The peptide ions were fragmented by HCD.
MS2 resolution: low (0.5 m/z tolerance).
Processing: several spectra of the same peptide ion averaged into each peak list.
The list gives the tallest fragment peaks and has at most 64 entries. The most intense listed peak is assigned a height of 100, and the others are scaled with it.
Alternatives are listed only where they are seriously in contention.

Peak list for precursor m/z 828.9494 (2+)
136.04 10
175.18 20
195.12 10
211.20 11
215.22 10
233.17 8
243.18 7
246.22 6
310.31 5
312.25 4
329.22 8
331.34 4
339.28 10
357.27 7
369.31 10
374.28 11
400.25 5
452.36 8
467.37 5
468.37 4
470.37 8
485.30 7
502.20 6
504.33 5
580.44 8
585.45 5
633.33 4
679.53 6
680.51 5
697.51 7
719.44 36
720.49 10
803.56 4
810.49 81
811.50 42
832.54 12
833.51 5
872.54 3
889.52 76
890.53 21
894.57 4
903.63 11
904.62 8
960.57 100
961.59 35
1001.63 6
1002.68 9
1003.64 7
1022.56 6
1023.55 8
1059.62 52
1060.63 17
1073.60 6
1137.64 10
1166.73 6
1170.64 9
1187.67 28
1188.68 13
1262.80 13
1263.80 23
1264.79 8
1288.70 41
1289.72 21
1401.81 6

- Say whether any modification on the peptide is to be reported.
  No.

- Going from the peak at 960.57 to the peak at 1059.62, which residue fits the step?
  Here the gap is 99.05, a match for valine (V) with its residue mass of 99.07.

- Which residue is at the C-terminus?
  R, arginine.

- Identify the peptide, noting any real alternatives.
  1. AALLTQVAGLSEEQAR (confidence 99%)

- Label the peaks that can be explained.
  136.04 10 unassigned
175.18 20 y1
195.12 10 unassigned
211.20 11 unassigned
215.22 10 unassigned
233.17 8 unassigned
243.18 7 unassigned
246.22 6 y2
310.31 5 unassigned
312.25 4 unassigned
329.22 8 unassigned
331.34 4 unassigned
339.28 10 unassigned
357.27 7 y3-NH3
369.31 10 b4
374.28 11 y3
400.25 5 unassigned
452.36 8 b5-H2O
467.37 5 unassigned
468.37 4 unassigned
470.37 8 b5
485.30 7 y4-H2O
502.20 6 unassigned
504.33 5 unassigned
580.44 8 b6-H2O
585.45 5 y11-H2O(2+)
633.33 4 unassigned
679.53 6 b7-H2O
680.51 5 unassigned
697.51 7 b7
719.44 36 y6
720.49 10 y6 M+1
803.56 4 unassigned
810.49 81 unassigned
811.50 42 unassigned
832.54 12 y7
833.51 5 y7 M+1
872.54 3 y8-NH3
889.52 76 y8
890.53 21 y8 M+1
894.57 4 unassigned
903.63 11 unassigned
904.62 8 unassigned
960.57 100 y9
961.59 35 y9 M+1
1001.63 6 unassigned
1002.68 9 unassigned
1003.64 7 unassigned
1022.56 6 unassigned
1023.55 8 unassigned
1059.62 52 y10
1060.63 17 y10 M+1
1073.60 6 unassigned
1137.64 10 b12-NH3
1166.73 6 unassigned
1170.64 9 y11-NH3
1187.67 28 y11
1188.68 13 y11 M+1
1262.80 13 unassigned
1263.80 23 unassigned
1264.79 8 unassigned
1288.70 41 y12
1289.72 21 y12 M+1
1401.81 6 y13

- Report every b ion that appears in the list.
  b4, b5 and b7.

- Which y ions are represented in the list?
  y1, y2, y3, y6, y7, y8, y9, y10, y11, y12 and y13.

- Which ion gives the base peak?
  The signal at m/z 960.57 corresponds to y9, namely the last 9 residues (AGLSEEQAR), charge 1+.

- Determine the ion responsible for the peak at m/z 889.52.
  m/z 889.52 = y8; the last 8 residues (GLSEEQAR), charge 1+.